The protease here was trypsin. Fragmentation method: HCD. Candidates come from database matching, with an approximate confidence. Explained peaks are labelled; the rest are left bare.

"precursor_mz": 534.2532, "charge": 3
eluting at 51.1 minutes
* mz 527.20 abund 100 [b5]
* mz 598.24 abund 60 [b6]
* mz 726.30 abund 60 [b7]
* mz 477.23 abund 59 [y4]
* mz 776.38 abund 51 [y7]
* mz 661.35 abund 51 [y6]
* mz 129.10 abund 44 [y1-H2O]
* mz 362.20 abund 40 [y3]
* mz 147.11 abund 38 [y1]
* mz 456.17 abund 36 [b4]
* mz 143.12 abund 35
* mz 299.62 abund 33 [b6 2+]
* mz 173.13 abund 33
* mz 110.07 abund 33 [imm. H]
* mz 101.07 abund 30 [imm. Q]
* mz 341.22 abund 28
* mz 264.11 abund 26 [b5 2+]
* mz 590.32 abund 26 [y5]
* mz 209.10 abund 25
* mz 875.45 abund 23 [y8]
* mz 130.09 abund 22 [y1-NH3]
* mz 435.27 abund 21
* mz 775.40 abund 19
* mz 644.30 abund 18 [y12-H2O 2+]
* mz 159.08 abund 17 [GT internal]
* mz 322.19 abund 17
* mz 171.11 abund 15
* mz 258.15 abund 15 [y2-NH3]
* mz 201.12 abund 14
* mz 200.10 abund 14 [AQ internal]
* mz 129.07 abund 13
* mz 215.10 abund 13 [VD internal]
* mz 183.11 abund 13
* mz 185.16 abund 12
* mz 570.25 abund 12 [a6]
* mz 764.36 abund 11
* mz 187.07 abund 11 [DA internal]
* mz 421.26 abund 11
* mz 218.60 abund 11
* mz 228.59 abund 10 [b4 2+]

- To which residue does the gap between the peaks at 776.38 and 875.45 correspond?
  A gap of 99.07 fits valine (V), residue mass 99.07.

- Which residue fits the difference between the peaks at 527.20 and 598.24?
  Observed difference: 71.04. Matching residue: alanine (A). Residue mass: 71.04.

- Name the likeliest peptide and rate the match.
  HGTC(+57.02)AAQVDALN(+0.98)SQK
Confidence in the match: 98%
Could also be: nothing close

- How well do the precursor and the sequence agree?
  Error +4.1 ppm vs. calculated m/z 534.2510.

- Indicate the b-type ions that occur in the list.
  b4, b5, b6 and b7.

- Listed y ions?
  y1, y3, y4, y5, y6, y7 and y8.